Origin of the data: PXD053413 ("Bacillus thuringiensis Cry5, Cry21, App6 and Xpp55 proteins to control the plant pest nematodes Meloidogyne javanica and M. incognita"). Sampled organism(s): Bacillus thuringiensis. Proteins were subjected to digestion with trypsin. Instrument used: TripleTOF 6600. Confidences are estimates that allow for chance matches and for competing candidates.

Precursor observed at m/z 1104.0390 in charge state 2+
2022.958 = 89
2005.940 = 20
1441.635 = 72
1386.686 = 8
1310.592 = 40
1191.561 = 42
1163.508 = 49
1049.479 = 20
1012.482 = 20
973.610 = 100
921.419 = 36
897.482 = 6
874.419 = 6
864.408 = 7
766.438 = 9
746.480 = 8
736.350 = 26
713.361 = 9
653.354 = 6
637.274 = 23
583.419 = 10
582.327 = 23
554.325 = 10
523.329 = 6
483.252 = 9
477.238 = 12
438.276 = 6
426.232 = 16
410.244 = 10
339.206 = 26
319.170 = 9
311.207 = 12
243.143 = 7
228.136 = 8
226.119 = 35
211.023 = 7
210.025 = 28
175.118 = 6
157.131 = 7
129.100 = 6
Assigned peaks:
a2	157.131
y1	175.118
int PGA	226.119
int QV	228.136
a4	311.207
y3	319.170
b4	339.206
b5	410.244
int PGALS	426.232
y5	477.238
b6	523.329
y6	637.274
y7	736.350
b9	766.438
y8	864.408
b10	897.482
y9	921.419
y10	1049.479
y11	1163.508
y12	1310.592
y13	1441.635
y20-NH3	2005.940
y20	2022.958
Best candidate: AIPGALSGVMFNQGQVC[Carbamidomethyl]SAGSR
Match probability: 99%
PTMs: carbamidomethylation on C17 | Elemental formula: C92H151N29O30S2 | Mass error: +0.5 ppm | Intensity explained: 64% | Bonds covered: 15 of 21 | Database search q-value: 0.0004 | Neutral mass: 2206.063 Da | Residues whose order the peaks leave open: A1-I2, P3-G4, S7-V9, S18-A19, G20-S21